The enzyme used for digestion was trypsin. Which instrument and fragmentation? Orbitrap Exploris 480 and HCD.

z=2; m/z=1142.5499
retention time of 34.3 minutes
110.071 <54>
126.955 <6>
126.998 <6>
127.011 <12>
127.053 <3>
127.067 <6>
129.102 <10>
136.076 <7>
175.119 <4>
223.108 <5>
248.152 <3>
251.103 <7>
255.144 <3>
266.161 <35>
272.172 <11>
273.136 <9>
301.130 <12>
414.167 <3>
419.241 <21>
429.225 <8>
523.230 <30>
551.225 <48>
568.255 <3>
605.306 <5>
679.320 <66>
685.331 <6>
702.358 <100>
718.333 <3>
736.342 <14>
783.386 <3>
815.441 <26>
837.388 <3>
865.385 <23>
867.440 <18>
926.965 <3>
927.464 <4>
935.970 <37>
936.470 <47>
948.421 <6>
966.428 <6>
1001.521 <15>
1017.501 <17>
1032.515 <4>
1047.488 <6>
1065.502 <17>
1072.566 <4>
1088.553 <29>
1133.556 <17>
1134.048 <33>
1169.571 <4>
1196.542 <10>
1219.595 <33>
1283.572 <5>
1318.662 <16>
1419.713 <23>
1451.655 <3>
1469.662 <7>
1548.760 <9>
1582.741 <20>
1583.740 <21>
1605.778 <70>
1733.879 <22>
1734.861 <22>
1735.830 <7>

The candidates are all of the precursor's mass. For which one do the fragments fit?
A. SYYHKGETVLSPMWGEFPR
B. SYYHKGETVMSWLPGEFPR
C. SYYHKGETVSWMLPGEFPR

B

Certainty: 99%
Matched peaks:
  702.36 y6
  1605.78 y14
  679.32 b5
  110.07 immonium H
  551.23 b4
  936.47 y16++ iso1
  935.97 y16++
  266.16 internal-HK
  1219.60 y10
  523.23 a4
  1088.55 y9
  815.44 y7
  1419.71 y12
  865.39 b7
  1733.88 y15
  419.24 y3
  1583.74 b13 iso1
  1582.74 b13
  867.44 y15++
  1017.50 y17++
  1065.50 b9
  1318.66 y11
  1001.52 y8
  736.34 b6
  301.13 internal-YH
  272.17 y2
  1196.54 b10
  1548.76 y13
  273.14 internal-YH-CO
  429.23 internal-YHK
  136.08 immonium Y
  1469.66 b12
  251.10 b2
  966.43 b8
  685.33 y6-NH3
  1047.49 b9-H2O
  948.42 b8-H2O
  605.31 y5
  1283.57 b11
  223.11 a2
  927.46 y16-NH3++
  175.12 y1
  718.33 b6-H2O
  1451.66 b12-H2O
  926.97 y16-H2O++
  255.14 y2-NH3
  837.39 a7
  414.17 b3